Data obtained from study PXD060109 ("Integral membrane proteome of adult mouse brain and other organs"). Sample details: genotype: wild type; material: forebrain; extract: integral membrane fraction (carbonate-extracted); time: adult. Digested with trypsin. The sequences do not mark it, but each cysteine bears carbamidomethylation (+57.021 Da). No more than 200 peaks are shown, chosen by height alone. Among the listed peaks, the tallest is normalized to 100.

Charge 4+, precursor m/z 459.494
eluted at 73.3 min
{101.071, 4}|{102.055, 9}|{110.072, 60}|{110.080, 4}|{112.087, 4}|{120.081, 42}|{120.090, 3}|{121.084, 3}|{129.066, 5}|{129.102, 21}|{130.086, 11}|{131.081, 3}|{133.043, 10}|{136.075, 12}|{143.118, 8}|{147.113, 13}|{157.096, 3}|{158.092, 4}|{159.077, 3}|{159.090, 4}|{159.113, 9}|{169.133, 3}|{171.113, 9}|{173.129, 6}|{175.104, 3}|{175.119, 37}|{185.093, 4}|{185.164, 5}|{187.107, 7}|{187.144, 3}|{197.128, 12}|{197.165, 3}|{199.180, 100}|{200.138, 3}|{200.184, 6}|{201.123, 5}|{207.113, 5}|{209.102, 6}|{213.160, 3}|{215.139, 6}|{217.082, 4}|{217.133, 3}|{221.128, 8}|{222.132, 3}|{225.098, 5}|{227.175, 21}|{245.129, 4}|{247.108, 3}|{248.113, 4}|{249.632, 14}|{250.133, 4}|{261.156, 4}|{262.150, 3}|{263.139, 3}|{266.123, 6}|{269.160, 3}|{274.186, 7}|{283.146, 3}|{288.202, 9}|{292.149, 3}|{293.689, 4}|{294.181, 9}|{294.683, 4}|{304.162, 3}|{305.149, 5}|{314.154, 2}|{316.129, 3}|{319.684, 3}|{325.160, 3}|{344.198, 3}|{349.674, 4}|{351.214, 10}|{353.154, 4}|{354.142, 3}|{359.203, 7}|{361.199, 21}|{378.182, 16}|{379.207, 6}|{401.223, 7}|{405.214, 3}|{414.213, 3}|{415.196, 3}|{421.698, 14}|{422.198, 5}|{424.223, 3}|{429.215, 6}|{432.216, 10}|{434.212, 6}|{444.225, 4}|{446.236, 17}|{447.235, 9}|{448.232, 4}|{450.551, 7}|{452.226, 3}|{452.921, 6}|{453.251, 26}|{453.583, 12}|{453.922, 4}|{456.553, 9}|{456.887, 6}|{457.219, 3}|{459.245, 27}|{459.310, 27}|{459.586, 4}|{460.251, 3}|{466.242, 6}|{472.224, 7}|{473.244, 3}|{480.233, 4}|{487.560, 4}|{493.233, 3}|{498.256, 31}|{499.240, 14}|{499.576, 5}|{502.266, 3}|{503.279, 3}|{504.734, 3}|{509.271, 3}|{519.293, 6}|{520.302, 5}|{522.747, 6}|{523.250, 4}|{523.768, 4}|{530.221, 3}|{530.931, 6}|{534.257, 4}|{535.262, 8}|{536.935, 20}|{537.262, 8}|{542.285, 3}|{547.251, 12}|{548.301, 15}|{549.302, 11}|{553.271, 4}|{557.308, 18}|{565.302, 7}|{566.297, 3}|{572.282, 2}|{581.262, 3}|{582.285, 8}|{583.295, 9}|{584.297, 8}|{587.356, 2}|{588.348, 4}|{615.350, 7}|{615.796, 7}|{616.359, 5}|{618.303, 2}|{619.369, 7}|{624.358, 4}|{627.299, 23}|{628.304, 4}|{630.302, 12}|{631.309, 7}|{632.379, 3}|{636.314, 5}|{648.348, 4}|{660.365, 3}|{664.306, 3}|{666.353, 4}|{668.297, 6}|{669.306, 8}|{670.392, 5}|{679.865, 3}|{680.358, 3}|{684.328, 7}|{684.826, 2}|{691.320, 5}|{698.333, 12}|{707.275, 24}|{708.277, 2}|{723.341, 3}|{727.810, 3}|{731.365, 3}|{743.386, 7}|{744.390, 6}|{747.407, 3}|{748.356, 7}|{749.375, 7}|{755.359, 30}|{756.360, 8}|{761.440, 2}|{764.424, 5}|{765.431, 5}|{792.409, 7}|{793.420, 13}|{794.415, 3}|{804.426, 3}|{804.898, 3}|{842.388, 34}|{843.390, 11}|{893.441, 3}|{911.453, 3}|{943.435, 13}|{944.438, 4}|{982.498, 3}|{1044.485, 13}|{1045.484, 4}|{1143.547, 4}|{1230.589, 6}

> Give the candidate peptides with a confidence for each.
LILGAHSVTTSGAEHWR, 99%

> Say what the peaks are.
* 101.071 = internal-GA-CO
* 102.055 = imm. E
* 110.072 = imm. H
* 112.087 = imm. R-NH3
* 129.066 = internal-GA
* 143.118 = internal-LG-CO
* 158.092 = y1-NH3
* 159.090 = imm. W
* 159.113 = internal-SV-CO
* 171.113 = internal-LG
* 173.129 = internal-VT-CO
* 175.119 = y1
* 187.107 = internal-SV
* 199.180 = a2
* 200.184 = a2+i
* 201.123 = internal-VT
* 209.102 = internal-AH
* 225.098 = internal-HS
* 227.175 = b2
* 249.632 = y3(2+)
* 250.133 = y3(2+)+i
* 266.123 = internal-GAH
* 305.149 = y4-H2O(2+)
* 314.154 = y4(2+)
* 349.674 = y5(2+)
* 353.154 = internal-GAHS
* 361.199 = y2
* 378.182 = y6(2+)
* 379.207 = internal-LGAH
* 421.698 = y7(2+)
* 422.198 = y7(2+)+i
* 456.553 = y12(3+)
* 456.887 = y12(3+)+i
* 457.219 = y12(3+)+2i
* 472.224 = y8(2+)
* 480.233 = y13(3+)
* 498.256 = y3
* 499.240 = y14(3+)
* 499.576 = y14(3+)+i
* 522.747 = y9(2+)
* 523.250 = y9(2+)+i
* 536.935 = y15(3+)
* 572.282 = y10(2+)
* 615.796 = y11(2+)
* 627.299 = y4
* 628.304 = y4+i
* 684.328 = y12(2+)
* 684.826 = y12(2+)+i
* 698.333 = y5
* 748.356 = y14(2+)
* 755.359 = y6
* 756.360 = y6+i
* 804.898 = y15(2+)
* 842.388 = y7
* 843.390 = y7+i
* 943.435 = y8
* 944.438 = y8+i
* 1044.485 = y9
* 1045.484 = y9+i
* 1143.547 = y10
* 1230.589 = y11

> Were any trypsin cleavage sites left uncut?
No, none.